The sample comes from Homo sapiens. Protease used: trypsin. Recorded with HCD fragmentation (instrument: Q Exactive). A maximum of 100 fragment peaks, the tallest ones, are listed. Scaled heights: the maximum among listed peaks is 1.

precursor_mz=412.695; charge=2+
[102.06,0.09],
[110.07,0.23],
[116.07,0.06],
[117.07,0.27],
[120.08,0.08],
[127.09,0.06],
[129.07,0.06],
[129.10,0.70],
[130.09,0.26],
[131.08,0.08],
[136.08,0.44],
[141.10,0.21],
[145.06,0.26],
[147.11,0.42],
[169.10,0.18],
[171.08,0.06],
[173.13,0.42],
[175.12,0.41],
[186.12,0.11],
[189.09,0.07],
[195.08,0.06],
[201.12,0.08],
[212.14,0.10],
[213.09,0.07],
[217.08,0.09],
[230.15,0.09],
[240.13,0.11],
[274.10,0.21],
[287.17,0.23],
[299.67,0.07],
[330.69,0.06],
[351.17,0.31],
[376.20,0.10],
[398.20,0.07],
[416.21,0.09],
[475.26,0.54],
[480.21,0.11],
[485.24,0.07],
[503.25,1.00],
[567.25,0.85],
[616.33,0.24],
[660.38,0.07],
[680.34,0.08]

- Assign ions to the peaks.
  immonium E 102.06
a2 117.07
y1-H2O 129.10
y1-NH3 130.09
b2 145.06
y1 147.11
a3 230.15
b3-H2O 240.13
internal SEG 274.10
y3-CH4SO 287.17
y3 351.17
y4-CH4SO 416.21
y4 480.21
y5-CH4SO 503.25
y5 567.25
y6-CH4SO 616.33

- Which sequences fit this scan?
  GSLSEGM(+15.99)K (0.99)